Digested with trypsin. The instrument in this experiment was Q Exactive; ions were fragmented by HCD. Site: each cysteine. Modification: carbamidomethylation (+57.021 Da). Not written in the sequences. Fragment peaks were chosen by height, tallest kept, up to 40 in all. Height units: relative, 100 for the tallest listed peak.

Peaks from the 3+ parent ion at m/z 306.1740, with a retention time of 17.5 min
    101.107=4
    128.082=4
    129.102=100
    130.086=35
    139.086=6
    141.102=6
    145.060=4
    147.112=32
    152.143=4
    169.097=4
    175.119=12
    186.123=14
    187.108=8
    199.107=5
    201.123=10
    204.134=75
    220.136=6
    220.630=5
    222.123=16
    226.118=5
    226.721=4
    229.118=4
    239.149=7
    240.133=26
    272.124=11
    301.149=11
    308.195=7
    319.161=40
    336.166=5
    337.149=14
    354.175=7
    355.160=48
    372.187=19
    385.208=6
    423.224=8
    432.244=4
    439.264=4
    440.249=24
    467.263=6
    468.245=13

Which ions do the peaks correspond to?
147.112,y(1)+
204.134,y(2)+
319.161,y(3)+
432.244,y(4)+
372.187,b(3)+
129.102,y(1)-H2O+
130.086,y(1)-NH3+
186.123,y(2)-H2O+
187.108,y(2)-NH3+
301.149,y(3)-H2O+
239.149,b(2)-H2O+
240.133,b(2)-NH3+
354.175,b(3)-H2O+
355.160,b(3)-NH3+
467.263,b(4)-H2O+
468.245,b(4)-NH3+
201.123,internal DI-CO
229.118,internal DI
101.107,imm(K)

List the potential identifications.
{"QKDIIDGK": "99%"}

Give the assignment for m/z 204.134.
m/z: 204.134 | Ion: y(2)+ | Description: the last 2 residues (GK), charge 1+

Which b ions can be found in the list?
b3.

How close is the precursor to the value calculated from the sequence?
The mass error is -2.6 ppm, as the calculated m/z is 306.1748.